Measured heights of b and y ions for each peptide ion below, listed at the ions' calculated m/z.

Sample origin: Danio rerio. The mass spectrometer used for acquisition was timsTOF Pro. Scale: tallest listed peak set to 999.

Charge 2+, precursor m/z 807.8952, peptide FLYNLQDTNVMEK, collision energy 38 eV
-----
261.160 | 773 = b_2
276.155 | 209 = y_2
407.196 | 999 = y_3
424.223 | 521 = b_3
506.264 | 495 = y_4
538.266 | 261 = b_4
620.307 | 209 = y_5
651.350 | 599 = b_5
721.355 | 443 = y_6
779.409 | 113 = b_6
836.382 | 278 = y_7
894.436 | 434 = b_7
964.440 | 348 = y_8
1077.525 | 96 = y_9
1191.567 | 278 = y_10
1208.595 | 226 = b_10
1354.631 | 235 = y_11
-----

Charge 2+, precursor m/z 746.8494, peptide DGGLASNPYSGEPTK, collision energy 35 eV
-----
230.077 | 212 = b_3
343.161 | 999 = b_4
345.213 | 549 = y_3
414.198 | 212 = b_5
474.256 | 172 = y_4
501.230 | 212 = b_6
531.277 | 304 = y_5
615.273 | 139 = b_7
618.309 | 384 = y_6
712.326 | 139 = b_8
781.373 | 212 = y_7
878.425 | 556 = y_8
992.468 | 251 = y_9
1079.500 | 344 = y_10
1150.537 | 165 = y_11
-----

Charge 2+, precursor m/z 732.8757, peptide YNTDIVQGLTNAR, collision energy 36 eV
-----
246.156 | 37 = y_2
278.114 | 365 = b_2
360.199 | 203 = y_3
379.161 | 236 = b_3
461.247 | 306 = y_4
494.188 | 586 = b_4
574.331 | 243 = y_5
607.272 | 133 = b_5
631.352 | 999 = y_6
706.341 | 52 = b_6
759.411 | 321 = y_7
834.399 | 184 = b_7
858.479 | 251 = y_8
891.421 | 70 = b_8
971.563 | 44 = y_9
1004.505 | 92 = b_9
1086.590 | 122 = y_10
1187.638 | 144 = y_11
1301.681 | 125 = y_12
-----

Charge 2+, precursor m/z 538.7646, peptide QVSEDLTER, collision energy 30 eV
-----
304.162 | 182 = y_2
315.166 | 420 = b_3
405.209 | 999 = y_3
518.293 | 182 = y_4
633.320 | 951 = y_5
762.363 | 507 = y_6
849.395 | 547 = y_7
948.463 | 135 = y_8
-----

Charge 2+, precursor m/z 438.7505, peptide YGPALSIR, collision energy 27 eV
-----
288.203 | 67 = y_2
318.145 | 109 = b_3
375.235 | 522 = y_3
389.182 | 29 = b_4
488.319 | 506 = y_4
502.266 | 44 = b_5
559.356 | 999 = y_5
589.298 | 48 = b_6
656.409 | 426 = y_6
702.382 | 120 = b_7
713.430 | 678 = y_7
-----

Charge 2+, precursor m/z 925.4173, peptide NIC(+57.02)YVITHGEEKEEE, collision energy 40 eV
-----
228.134 | 703 = b_2
277.103 | 385 = y_2
388.165 | 999 = b_3
406.146 | 533 = y_3
534.241 | 747 = y_4
551.228 | 407 = b_4
650.297 | 318 = b_5
663.283 | 81 = y_5
763.381 | 81 = b_6
792.326 | 170 = y_6
849.347 | 570 = y_7
864.428 | 518 = b_7
986.406 | 363 = y_8
1001.487 | 222 = b_8
1058.509 | 96 = b_9
1087.454 | 466 = y_9
1200.538 | 133 = y_10
1299.606 | 481 = y_11
1316.594 | 81 = b_11
1444.689 | 81 = b_12
-----

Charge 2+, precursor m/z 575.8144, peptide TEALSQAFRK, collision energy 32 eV
-----
231.098 | 134 = b_2
302.135 | 270 = b_3
303.214 | 53 = y_2
415.219 | 39 = b_4
450.282 | 127 = y_3
502.251 | 37 = b_5
521.319 | 215 = y_4
630.309 | 32 = b_6
649.378 | 242 = y_5
701.346 | 45 = b_7
736.410 | 999 = y_6
849.494 | 317 = y_7
920.531 | 238 = y_8
1049.574 | 49 = y_9
-----

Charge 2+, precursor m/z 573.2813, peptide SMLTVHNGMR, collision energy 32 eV
-----
219.080 | 187 = b_2
332.164 | 618 = b_3
363.181 | 270 = y_3
433.212 | 444 = b_4
477.224 | 999 = y_4
532.280 | 423 = b_5
614.283 | 943 = y_5
669.339 | 389 = b_6
713.351 | 506 = y_6
814.399 | 284 = y_7
840.403 | 312 = b_8
927.483 | 62 = y_8
-----

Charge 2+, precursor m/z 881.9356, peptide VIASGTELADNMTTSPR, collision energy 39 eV
-----
213.160 | 701 = b_2
272.172 | 771 = y_2
284.197 | 929 = b_3
359.204 | 999 = y_3
371.229 | 701 = b_4
428.250 | 683 = b_5
460.251 | 491 = y_4
529.298 | 438 = b_6
561.299 | 403 = y_5
658.341 | 736 = b_7
692.340 | 894 = y_6
771.425 | 368 = b_8
806.383 | 579 = y_7
842.462 | 193 = b_9
921.409 | 175 = y_8
957.489 | 158 = b_10
992.447 | 701 = y_9
1105.531 | 193 = y_10
1234.573 | 736 = y_11
1335.621 | 473 = y_12
-----

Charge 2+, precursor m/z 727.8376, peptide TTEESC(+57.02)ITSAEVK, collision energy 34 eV
-----
203.103 | 373 = b_2
246.181 | 525 = y_2
332.145 | 444 = b_3
375.224 | 414 = y_3
446.261 | 535 = y_4
461.188 | 454 = b_4
533.293 | 555 = y_5
548.220 | 252 = b_5
634.341 | 999 = y_6
708.250 | 686 = b_6
747.425 | 313 = y_7
821.335 | 434 = b_7
907.455 | 343 = y_8
922.382 | 494 = b_8
994.487 | 394 = y_9
1009.414 | 919 = b_9
1123.530 | 474 = y_10
1252.573 | 303 = y_11
-----

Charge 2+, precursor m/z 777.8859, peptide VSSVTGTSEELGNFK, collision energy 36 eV
-----
274.140 | 412 = b_3
294.181 | 856 = y_2
373.208 | 809 = b_4
408.224 | 365 = y_3
465.246 | 396 = y_4
474.256 | 824 = b_5
531.277 | 301 = b_6
578.330 | 777 = y_5
632.325 | 301 = b_7
707.372 | 301 = y_6
719.357 | 396 = b_8
836.415 | 365 = y_7
848.400 | 143 = b_9
923.447 | 951 = y_8
977.442 | 317 = b_10
1024.495 | 190 = y_9
1081.516 | 476 = y_10
1090.526 | 523 = b_11
1182.564 | 999 = y_11
1281.632 | 380 = y_12
-----

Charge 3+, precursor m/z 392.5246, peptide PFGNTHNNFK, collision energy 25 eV
-----
245.128 | 462 = b_2
294.181 | 999 = y_2
302.150 | 405 = b_3
327.653 | 537 = b_6 2+
330.167 | 575 = y_5 2+
380.690 | 801 = y_6 2+
384.675 | 519 = b_7 2+
408.224 | 631 = y_3
416.193 | 537 = b_4
437.712 | 320 = y_7 2+
441.696 | 594 = b_8 2+
466.223 | 999 = y_8 2+
515.230 | 245 = b_9 2+
517.241 | 358 = b_5
522.267 | 980 = y_4
539.757 | 311 = y_9 2+
654.299 | 358 = b_6
659.326 | 839 = y_5
760.374 | 189 = y_6
768.342 | 641 = b_7
874.417 | 415 = y_7
882.385 | 85 = b_8
931.438 | 358 = y_8
-----